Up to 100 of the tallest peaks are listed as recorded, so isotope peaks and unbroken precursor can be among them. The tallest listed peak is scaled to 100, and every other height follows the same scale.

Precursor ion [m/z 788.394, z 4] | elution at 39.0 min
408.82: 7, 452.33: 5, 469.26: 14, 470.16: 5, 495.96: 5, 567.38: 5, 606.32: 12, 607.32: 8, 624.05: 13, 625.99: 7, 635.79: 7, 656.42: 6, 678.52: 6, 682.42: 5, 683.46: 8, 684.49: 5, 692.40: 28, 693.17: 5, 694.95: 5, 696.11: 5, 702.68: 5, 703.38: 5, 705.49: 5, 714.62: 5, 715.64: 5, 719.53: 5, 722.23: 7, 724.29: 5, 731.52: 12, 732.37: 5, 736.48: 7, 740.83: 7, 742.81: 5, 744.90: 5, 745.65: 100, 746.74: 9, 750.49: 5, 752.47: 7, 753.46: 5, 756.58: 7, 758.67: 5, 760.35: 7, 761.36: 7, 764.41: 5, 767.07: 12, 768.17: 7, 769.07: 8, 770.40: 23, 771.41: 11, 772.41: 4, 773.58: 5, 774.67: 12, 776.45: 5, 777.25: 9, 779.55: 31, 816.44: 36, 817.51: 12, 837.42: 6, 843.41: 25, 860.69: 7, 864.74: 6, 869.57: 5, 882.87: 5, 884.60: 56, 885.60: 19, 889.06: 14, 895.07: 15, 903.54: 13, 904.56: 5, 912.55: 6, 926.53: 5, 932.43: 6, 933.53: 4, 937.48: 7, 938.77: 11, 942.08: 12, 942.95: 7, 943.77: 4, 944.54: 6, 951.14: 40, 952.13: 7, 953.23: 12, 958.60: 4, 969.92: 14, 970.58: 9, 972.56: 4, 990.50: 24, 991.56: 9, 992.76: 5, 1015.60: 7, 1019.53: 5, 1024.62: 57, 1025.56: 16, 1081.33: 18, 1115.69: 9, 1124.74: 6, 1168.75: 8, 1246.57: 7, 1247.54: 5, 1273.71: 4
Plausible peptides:
1. GDGPC[Carbamidomethyl]HPAAGVNIHPVASYFLSSPLHPQPK, probability 99%
PTMs: carbamidomethylation on C5
Molecular formula: C142H212N40O40S
Monoisotopic mass: 3149.5505 Da
Cleavages seen: 11 of 29
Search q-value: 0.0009
Stretches of unproven order: G1-I13, V16-Y19, P24-L25, P27-Q28, P29-K30
Peak labels:
469.26,y4+
470.16,y4+ 13C
606.32,y5+
624.05,b13++ or b6+
692.40,b14++
740.83,b15++
816.44,y7+
817.51,y7+ 13C
884.60,y16++
895.07,b26+++
903.54,y8+
904.56,y8+ 13C
942.08,b19-H2O++ or y26+++
951.14,b19++
953.23,y17++
969.92,b28+++
990.50,y9+
991.56,y9+ 13C
1024.62,b20++
1081.33,b21++
1115.69,b22-H2O++
1246.57,b13+
1247.54,b13+ 13C

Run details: Recorded for this sample: run type: standard; material: synthetic tryptic peptide pool. Setup: Orbitrap Fusion ETD, CID. Fragment tolerance: 0.5 m/z. The sample consists of synthetic peptides.